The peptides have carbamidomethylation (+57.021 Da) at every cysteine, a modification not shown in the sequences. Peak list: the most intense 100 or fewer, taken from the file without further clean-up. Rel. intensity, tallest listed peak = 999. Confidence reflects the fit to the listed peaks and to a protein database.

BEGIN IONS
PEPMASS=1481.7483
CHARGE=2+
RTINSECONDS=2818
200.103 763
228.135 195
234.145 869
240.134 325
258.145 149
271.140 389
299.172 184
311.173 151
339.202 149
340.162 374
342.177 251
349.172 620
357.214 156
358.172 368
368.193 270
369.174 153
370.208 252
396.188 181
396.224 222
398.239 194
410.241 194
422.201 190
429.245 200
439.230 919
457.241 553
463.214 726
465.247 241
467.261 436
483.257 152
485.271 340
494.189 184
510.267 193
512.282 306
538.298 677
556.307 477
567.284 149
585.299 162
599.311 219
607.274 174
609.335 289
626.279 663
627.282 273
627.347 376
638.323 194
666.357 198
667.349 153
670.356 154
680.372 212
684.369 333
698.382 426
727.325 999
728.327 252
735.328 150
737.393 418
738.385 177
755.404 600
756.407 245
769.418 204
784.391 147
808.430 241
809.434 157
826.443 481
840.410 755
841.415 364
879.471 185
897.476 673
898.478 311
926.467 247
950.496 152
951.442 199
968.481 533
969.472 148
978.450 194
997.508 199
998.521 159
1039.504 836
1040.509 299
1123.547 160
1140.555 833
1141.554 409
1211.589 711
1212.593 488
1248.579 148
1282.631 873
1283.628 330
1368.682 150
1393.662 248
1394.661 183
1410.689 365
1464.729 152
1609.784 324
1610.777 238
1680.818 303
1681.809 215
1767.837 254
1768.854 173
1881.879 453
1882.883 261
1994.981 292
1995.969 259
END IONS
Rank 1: AQASVVQAAAALNSAQAQAATAQLTYNN[Deamidated]SK (prob. 98%)
Elemental formula: C124H204N38O46; Error: +1.0 ppm; Backbone bonds with an ion: 25 of 29; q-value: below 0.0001; Observed mass: 2961.482 Da
Peak assignments: b2 (200.10), internal VQ (228.14), y2 (234.15), internal ASV-H2O (240.13), internal ASV (258.15), b3 (271.14), internal VQA (299.17), b4-H2O (340.16), internal QAAA (342.18), y3 (349.17), internal ASVV (357.21), b4 (358.17), internal VQAA (370.21), internal VVQA (398.24), a5 (429.25), b5-H2O (439.23), b5 (457.24), y4 (463.21), internal TYNN[Deamidated] (494.19), b6-H2O (538.30), b6 (556.31), y5 (626.28), y5 M+1 (627.28), b7-H2O (666.36), b7 (684.37), y6 (727.33), y6 M+1 (728.33), b8-H2O (737.39), b8-NH3 (738.39), b8 (755.40), b8 M+1 (756.41), b9-H2O (808.43), b9-H2O M+1 (809.43), b9 (826.44), y7 (840.41), y7 M+1 (841.42), b10-H2O (879.47), b10 (897.48), b10 M+1 (898.48), y8-NH3 (951.44), y9 (1039.50), y9 M+1 (1040.51), y10 (1140.56), y10 M+1 (1141.55), y11 (1211.59), y11 M+1 (1212.59), y12 (1282.63), y12 M+1 (1283.63), y13-NH3 (1393.66), y13-NH3 M+1 (1394.66), y13 (1410.69), y15 (1609.78), y15 M+1 (1610.78), y16 (1680.82), y16 M+1 (1681.81), y17 (1767.84), y17 M+1 (1768.85), y18 (1881.88), y18 M+1 (1882.88), y19 (1994.98), y19 M+1 (1995.97)

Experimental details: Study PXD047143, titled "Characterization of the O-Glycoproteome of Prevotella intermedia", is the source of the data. Biological source: Prevotella intermedia ATCC 25611 = DSM 20706. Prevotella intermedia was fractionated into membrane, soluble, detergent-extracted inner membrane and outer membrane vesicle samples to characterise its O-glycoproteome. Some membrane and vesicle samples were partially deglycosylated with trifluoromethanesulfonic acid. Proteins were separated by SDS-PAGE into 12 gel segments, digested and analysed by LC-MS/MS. The sample: strain: ATCC 25611. Proteins were subjected to digestion with trypsin. Measured on Orbitrap Fusion Lumos.